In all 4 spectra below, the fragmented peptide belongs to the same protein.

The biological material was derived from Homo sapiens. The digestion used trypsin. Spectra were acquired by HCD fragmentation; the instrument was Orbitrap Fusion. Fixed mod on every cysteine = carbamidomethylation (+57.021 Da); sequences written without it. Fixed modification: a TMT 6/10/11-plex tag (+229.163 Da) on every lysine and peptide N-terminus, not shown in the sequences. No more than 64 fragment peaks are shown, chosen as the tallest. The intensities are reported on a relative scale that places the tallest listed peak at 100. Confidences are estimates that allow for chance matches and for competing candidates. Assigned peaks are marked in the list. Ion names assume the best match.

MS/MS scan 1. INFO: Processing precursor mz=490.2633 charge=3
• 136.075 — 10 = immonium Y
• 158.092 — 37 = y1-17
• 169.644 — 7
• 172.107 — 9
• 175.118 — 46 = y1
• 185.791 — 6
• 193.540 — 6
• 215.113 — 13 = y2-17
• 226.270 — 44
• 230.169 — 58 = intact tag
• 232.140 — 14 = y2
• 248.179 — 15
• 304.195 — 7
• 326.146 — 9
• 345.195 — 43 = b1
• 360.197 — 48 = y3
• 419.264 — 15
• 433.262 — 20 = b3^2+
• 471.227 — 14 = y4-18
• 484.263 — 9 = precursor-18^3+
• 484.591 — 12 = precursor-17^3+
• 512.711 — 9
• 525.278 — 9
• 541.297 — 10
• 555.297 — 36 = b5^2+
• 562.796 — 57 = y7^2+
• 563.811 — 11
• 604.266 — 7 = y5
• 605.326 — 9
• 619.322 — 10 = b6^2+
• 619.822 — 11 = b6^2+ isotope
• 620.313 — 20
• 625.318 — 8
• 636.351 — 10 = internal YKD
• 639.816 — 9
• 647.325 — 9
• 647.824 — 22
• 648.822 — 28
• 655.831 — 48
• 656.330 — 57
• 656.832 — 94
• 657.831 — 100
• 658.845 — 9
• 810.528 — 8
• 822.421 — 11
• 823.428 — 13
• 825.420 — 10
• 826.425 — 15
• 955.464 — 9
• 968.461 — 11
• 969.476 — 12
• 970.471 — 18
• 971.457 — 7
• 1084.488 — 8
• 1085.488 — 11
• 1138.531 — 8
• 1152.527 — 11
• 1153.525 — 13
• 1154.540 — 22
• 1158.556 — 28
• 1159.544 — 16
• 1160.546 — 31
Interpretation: DYKDEQGR
How sure: 0.95

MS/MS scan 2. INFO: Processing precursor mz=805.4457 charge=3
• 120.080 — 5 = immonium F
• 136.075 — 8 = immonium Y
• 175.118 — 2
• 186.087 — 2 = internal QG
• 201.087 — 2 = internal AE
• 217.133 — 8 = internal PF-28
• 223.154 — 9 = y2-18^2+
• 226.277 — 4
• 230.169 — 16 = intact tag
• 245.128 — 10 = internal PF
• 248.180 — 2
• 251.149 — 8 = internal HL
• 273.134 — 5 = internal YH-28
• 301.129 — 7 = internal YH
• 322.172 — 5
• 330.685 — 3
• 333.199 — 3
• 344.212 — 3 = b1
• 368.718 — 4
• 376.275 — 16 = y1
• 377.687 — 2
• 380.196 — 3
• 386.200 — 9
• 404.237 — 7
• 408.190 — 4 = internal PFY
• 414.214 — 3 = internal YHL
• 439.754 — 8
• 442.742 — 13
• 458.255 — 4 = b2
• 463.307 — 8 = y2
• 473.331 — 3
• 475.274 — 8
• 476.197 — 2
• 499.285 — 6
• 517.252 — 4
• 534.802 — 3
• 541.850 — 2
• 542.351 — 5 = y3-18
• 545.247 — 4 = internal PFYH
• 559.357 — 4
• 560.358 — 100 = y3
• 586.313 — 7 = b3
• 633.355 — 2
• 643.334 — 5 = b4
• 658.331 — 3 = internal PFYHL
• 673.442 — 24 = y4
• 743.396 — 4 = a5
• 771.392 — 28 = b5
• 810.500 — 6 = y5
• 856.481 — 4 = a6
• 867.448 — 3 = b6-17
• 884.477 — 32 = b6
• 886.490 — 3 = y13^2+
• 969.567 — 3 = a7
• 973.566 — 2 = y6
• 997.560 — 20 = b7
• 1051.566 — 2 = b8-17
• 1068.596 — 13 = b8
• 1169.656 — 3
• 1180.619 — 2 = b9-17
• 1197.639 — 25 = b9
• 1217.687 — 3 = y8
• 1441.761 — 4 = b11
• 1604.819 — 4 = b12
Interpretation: NNQGQLIAEPFYHLPSK
How sure: 0.99

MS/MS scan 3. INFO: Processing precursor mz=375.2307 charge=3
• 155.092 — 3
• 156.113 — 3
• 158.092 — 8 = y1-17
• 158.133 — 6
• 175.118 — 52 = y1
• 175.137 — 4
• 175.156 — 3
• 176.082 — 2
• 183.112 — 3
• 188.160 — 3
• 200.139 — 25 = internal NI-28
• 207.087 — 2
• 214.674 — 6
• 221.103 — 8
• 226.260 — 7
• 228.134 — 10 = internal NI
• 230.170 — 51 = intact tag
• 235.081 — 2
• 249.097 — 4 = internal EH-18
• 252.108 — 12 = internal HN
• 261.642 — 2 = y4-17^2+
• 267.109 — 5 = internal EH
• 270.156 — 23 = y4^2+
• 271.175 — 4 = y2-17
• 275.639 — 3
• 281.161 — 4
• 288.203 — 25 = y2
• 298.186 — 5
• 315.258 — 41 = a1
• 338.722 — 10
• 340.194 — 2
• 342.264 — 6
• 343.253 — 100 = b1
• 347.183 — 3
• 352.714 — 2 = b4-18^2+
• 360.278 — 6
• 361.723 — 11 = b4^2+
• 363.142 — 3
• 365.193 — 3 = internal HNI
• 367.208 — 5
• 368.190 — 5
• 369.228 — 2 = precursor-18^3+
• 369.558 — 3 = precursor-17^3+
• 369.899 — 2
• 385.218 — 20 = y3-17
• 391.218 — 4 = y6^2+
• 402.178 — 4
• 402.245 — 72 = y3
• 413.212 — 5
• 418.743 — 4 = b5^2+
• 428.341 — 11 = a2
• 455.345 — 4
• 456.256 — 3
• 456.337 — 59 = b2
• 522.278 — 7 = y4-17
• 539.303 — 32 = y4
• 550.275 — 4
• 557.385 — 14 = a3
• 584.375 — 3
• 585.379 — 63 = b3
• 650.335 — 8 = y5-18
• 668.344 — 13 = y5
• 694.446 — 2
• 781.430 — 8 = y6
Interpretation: IIEHNIR
How sure: 0.99

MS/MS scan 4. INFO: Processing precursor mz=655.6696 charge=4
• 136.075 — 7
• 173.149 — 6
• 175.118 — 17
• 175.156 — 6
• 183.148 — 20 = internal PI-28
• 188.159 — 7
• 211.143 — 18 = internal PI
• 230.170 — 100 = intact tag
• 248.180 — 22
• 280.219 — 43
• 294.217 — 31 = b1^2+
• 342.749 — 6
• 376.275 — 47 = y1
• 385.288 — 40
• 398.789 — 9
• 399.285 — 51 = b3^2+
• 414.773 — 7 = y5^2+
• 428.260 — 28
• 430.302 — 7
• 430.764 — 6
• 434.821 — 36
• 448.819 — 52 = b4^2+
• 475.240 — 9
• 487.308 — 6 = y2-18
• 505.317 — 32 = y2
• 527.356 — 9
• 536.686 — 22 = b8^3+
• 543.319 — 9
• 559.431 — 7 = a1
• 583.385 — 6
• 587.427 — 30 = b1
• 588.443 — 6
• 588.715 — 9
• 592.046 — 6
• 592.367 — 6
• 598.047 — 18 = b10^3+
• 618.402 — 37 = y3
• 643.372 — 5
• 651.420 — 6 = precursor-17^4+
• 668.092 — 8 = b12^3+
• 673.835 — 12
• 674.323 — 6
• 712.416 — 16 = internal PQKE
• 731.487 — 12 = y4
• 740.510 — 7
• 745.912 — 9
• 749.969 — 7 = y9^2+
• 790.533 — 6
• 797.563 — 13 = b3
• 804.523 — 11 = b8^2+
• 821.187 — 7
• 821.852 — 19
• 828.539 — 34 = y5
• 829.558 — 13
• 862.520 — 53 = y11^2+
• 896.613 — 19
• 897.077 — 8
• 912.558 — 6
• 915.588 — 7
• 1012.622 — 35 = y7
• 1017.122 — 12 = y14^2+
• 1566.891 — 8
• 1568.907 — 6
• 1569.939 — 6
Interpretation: KPIVPQKEPSPLLEK
How sure: 0.99

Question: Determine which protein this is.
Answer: Protein polybromo-1 (PBRM1, Q86U86).